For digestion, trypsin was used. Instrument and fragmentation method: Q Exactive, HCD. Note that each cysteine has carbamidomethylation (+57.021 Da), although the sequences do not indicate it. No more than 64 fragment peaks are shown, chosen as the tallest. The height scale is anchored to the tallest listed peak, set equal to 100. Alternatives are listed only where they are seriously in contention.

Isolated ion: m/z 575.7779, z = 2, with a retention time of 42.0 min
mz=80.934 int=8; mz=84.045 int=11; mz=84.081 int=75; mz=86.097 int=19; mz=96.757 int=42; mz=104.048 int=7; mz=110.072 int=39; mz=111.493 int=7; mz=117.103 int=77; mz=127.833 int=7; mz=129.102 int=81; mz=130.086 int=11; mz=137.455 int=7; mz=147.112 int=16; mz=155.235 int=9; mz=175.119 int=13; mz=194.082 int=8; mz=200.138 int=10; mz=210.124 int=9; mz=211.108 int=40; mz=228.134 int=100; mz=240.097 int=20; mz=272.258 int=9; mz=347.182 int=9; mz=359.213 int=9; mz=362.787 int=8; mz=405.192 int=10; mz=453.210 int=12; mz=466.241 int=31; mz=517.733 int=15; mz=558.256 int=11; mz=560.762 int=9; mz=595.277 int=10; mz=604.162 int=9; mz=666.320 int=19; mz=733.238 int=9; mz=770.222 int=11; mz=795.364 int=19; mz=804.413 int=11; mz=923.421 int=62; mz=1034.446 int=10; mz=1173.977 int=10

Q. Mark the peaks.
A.
  84.045 immonium E-H2O
  175.119 y1
  200.138 a2
  210.124 b2-H2O
  211.108 b2-NH3
  228.134 b2
  453.210 y7-H2O^2
  466.241 y3
  517.733 y8-NH3^2
  595.277 y4
  666.320 y5
  795.364 y6
  923.421 y7
  1034.446 y8-NH3

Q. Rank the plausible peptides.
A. VQQEAEQYR (confident, 99%)

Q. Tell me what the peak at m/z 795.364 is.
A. m/z: 795.364 | Ion: y6 | Description: the last 6 residues (EAEQYR), charge 1+

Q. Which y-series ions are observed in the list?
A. y1, y3, y4, y5, y6 and y7.